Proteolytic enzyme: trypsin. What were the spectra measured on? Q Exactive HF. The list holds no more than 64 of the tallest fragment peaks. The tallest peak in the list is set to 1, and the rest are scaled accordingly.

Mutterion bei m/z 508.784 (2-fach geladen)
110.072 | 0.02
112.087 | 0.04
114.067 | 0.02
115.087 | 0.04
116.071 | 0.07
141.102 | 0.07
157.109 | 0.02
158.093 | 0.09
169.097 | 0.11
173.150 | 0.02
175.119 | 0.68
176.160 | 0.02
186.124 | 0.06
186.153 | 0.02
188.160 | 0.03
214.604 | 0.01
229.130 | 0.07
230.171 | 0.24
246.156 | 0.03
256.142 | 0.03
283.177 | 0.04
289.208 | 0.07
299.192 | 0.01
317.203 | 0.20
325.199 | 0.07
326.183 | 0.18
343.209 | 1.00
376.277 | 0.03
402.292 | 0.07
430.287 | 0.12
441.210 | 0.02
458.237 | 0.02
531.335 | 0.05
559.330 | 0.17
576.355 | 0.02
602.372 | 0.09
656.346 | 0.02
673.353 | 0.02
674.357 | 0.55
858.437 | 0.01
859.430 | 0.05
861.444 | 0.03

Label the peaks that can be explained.
y1+ +R 175.119; y2+ +A 246.156; y3+ +P 343.209; y4+ +D 458.237; b1+ +[+229.1629]-S 317.203; b2+ +I 430.287; b3+ +E 559.330; b4+ +D 674.357; y1-H2O+ 157.109; y1-NH3+ 158.093; y2-NH3+ 229.130; y3-H2O+ 325.199; y3-NH3+ 326.183; y4-NH3+ 441.210; b4-H2O+ 656.346; a1+ 289.208; a2+ 402.292; a3+ 531.335; int PA-CO 141.102; int PA 169.097; R-NH3 immonium 112.087; whole tag 230.171

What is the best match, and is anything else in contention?
[+229.1629]-SIEDPAR (confidence 0.99)

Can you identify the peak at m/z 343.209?
The ion at m/z 343.209 is y3+, corresponding to the last 3 residues (PAR), charge 1+.